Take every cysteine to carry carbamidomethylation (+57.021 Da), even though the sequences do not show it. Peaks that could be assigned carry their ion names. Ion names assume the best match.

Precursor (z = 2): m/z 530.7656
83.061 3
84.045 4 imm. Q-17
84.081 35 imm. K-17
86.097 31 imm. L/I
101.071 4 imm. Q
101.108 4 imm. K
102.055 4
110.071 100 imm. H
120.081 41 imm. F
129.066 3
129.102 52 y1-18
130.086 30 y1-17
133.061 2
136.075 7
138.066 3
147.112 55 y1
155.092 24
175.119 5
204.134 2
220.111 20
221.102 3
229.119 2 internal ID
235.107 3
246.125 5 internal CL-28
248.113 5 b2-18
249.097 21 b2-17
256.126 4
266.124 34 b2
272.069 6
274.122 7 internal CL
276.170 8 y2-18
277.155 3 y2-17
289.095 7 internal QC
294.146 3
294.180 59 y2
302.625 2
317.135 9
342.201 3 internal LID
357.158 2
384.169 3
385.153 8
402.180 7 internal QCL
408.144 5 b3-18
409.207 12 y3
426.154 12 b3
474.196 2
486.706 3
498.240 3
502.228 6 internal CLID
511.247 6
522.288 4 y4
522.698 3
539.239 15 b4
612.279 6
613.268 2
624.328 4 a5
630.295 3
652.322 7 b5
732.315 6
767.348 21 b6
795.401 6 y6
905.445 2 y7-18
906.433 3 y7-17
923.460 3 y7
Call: HQCLIDFK
Posterior probability: 99%
Formula: C47H73N13O13S | Calculated monoisotopic mass: 1059.5172 Da | Mass error: -0.5 ppm | Explained intensity: 80% | Cleavages seen: 7 of 7 | Protein: DNA damage-inducible protein 1, putative (PF3D7_1409300, Q8IM03) | Observed mass: 1059.517 Da | Order taken from the database: none

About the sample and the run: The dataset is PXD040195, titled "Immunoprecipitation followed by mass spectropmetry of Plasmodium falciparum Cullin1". Species sampled: Plasmodium falciparum 3D7. Sample conditions: material: parasite lysate (asexual erythrocytic stages); genotype: PfCullin-1 GFP knock-in; treatment: GFP-Trap immunoprecipitation; time: asynchronous culture; medium: RPMI 1640-albumax with human erythrocytes; extract: GFP-Trap eluate, in-gel tryptic digest. Proteins were digested with trypsin. The instrument was Q Exactive HF, and the fragmentation method was HCD.